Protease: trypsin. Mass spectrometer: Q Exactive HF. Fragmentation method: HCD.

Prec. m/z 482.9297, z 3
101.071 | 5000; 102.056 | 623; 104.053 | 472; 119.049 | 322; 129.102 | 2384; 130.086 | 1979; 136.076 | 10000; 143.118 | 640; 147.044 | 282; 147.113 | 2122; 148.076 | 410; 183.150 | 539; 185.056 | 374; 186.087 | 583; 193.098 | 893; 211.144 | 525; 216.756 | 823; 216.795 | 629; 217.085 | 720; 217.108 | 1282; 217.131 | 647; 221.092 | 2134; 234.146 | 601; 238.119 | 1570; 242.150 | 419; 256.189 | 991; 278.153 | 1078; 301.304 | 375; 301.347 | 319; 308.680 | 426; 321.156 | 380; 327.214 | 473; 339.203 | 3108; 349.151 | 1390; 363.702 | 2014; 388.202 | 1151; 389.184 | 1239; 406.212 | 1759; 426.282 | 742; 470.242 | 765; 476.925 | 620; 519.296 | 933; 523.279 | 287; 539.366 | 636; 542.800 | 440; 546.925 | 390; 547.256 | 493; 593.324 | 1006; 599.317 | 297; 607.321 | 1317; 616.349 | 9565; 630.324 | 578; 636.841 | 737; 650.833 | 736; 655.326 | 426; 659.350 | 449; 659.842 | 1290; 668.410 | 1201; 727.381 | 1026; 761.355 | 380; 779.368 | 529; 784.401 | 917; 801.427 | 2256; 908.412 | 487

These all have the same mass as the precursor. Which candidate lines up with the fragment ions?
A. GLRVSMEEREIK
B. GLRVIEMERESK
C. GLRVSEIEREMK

B = GLRVIEMERESK.

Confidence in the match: very strong
Peak labels:
- Imm-E, 102.056
- Imm-M, 104.053
- y1-H2O, 129.102
- y1-NH3, 130.086
- a2, 143.118
- y1, 147.113
- y2, 234.146
- b3, 327.214
- b4, 426.282
- p-H2O^3, 476.925
- b5, 539.366
- b9^2, 542.800
- b10^2, 607.321
- y5-H2O, 630.324
- b11^2, 650.833
- b6, 668.410
- y6-H2O, 761.355
- y6, 779.368
- y7, 908.412
Probably mixed in: YGQPIQMK, 2+, precursor 482.75. Ions: b2 221.092, y2 278.153, b3 349.151, y3 406.212, y4 519.296, y5 616.349, y7 801.427